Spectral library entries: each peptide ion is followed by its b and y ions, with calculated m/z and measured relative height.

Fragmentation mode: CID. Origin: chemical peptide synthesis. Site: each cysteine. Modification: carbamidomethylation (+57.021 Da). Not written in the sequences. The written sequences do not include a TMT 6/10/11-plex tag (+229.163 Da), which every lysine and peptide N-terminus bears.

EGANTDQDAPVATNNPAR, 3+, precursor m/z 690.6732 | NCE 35
672.3423; 100 y6
470.2540; 37 y9 2+
627.3153; 30 y12 2+
939.5007; 27 y9
1131.5116; 18 b9
457.2518; 17 y4
743.3795; 17 y7
571.2947; 14 y5
601.3143; 12 b4
817.3889; 8 b6
343.2088; 7 y3
487.2714; 6 b3
505.7725; 6 y10 2+
563.2860; 6 y11 2+
702.3620; 6 b5
856.4033; 6 y17 2+
359.2128; 5 b1
684.8287; 4 y13 2+
792.3741; 4 y15 2+
1060.4745; 4 b8
246.1561; 2 y2
421.7276; 2 y8 2+
735.3526; 2 y14 2+
827.8926; 2 y16 2+
842.4479; 2 y8
1010.5378; 2 y10
286.1510; 1 y5 2+
372.1934; 1 y7 2+
416.2343; 1 b2
945.4475; 1 b7

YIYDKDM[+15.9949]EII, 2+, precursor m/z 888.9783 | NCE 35
628.8500; 100 b6 2+
823.4310; 94 b9 2+
766.8890; 62 b8 2+
784.4079; 50 b4
993.5488; 31 y6
393.2336; 12 b1
1271.6390; 12 y8
506.3176; 6 b2
571.3365; 6 b5 2+
669.3809; 6 b3
702.3677; 6 b7 2+

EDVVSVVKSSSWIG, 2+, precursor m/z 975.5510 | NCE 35
938.0350; 100 b13 2+
957.5454; 94 b7
881.4930; 69 b12 2+
788.4534; 44 b11 2+
474.2397; 34 b2
657.9053; 28 b8 2+
858.4770; 28 b6
1092.6251; 28 y8
759.4086; 25 b5
1278.7255; 25 y10
1476.8623; 25 y12
672.3766; 22 b4
744.9373; 22 b10 2+
993.5566; 19 y7
573.3082; 16 b3
701.4213; 16 b9 2+
738.9348; 9 y12 2+
796.4483; 9 y13 2+
1314.8033; 9 b8
1377.7939; 9 y11
359.2128; 6 b1
1191.6935; 6 y9
1575.8994; 6 b11
1591.8893; 6 y13
596.3504; 3 y9 2+

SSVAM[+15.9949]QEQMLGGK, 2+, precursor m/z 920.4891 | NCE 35
490.3187; 100 y3
574.3398; 60 b4
603.4027; 60 y4
862.5018; 60 y6
503.3027; 40 b3
734.4432; 40 y5
991.5444; 40 y7
1119.6029; 40 y8
1237.5754; 40 b9
1350.6595; 40 b10
376.2757; 20 y1
433.2972; 20 y2
849.4338; 20 b6
978.4764; 20 b7
1106.5349; 20 b8
1266.6383; 20 y9
1337.6754; 20 y10

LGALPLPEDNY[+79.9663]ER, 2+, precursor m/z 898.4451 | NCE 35
1212.4933; 100 y9
584.3969; 91 b4
1002.3564; 66 y7
471.3128; 65 b3
794.5338; 64 b6
661.2341; 63 y4
1135.6560; 48 b9
400.2757; 26 b2
776.2610; 22 y5
1115.4406; 16 y8
1020.6291; 15 b8
1453.6359; 15 y12
343.2543; 14 b1
1325.5773; 13 y10
681.4497; 8 b5
1621.7712; 7 b12
1396.6144; 5 y11
547.1912; 3 y3
698.8109; 3 y11 2+
1249.6990; 3 b10
663.2923; 2 y10 2+
905.3036; 2 y6
558.2239; 1 y8 2+
727.3216; 1 y12 2+
1492.7286; 1 b11

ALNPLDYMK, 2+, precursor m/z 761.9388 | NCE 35
670.3796; 100 y3
853.4981; 87 b6
528.3343; 58 b3
995.5433; 57 y6
414.2914; 23 b2
1109.5863; 22 y7
301.2073; 17 b1
376.2757; 16 y1
1222.6703; 12 y8
785.4065; 10 y4
507.3162; 9 y2
738.4711; 9 b5
1016.5614; 8 b7
1147.6019; 7 b8
898.4905; 4 y5
625.3871; 3 b4
498.2753; 2 y6 2+

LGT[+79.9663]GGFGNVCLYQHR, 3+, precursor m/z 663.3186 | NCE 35
876.4145; 100 y6
603.2997; 60 y4
704.3329; 55 y12 2+
716.3839; 44 y5
438.7109; 26 y6 2+
695.3327; 26 b5
1013.4655; 26 b8
440.2365; 25 y3
573.7773; 25 y9 2+
842.4011; 19 b6
312.1779; 16 y2
488.2451; 16 y7 2+
1112.5339; 16 b9
358.6956; 14 y5 2+
647.3115; 14 y10 2+
545.2665; 13 y8 2+
907.4183; 13 b14 2+
975.4829; 13 y7
899.4225; 10 b7
638.3112; 5 b4
400.2757; 4 b2
343.2543; 3 b1
581.2897; 3 b3
675.8222; 3 y11 2+
1089.5259; 3 y8
1146.5472; 3 y9
1272.5646; 3 b10
302.1535; 2 y4 2+
823.3507; 2 y14 2+
1385.6486; 2 b11

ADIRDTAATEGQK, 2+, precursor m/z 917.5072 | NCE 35
709.8937; 100 y11 2+
1034.5680; 16 y8
561.3558; 13 y3
800.4464; 12 b5
416.2343; 6 b2
1273.6586; 6 b10
1418.7800; 6 y11
376.2757; 5 y1
791.4460; 5 y5
1149.5948; 5 y9
653.3516; 4 y10 2+
862.4832; 4 y6
690.3984; 3 y4
767.4072; 3 y12 2+
933.5203; 3 y7
1043.5682; 3 b8
1458.7386; 3 b12
685.4194; 2 b4
729.8729; 2 b12 2+
901.4941; 2 b6
301.2073; 1 b1
504.3343; 1 y2
529.3184; 1 b3
637.3329; 1 b10 2+
972.5312; 1 b7
1330.6801; 1 b11

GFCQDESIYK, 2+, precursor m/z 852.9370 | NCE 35
837.3763; 100 b5
868.4977; 60 y5
539.3391; 41 y2
739.4551; 37 y4
966.4188; 31 b6
1166.5349; 29 b8
376.2757; 26 y1
1329.5983; 26 b9
1053.4509; 21 b7
983.5247; 16 y6
1271.6139; 13 y8
652.4232; 12 y3
722.3493; 11 b4
594.2907; 10 b3
434.2601; 9 b2
1111.5833; 8 y7
1418.6824; 5 y9
287.1917; 4 b1

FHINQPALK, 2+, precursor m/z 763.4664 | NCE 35
657.4497; 100 y4
869.4831; 63 b5
899.5512; 57 y6
741.4245; 39 b4
627.3816; 36 b3
514.2975; 35 b2
1150.6571; 34 b8
376.2757; 28 y1
1149.6942; 28 y8
1012.6353; 23 y7
377.2386; 20 b1
575.3507; 15 y8 2+
489.3598; 13 y2
1037.5730; 11 b7
785.5082; 9 y5
560.3969; 6 y3
435.2452; 2 b5 2+
519.2901; 2 b7 2+
966.5359; 2 b6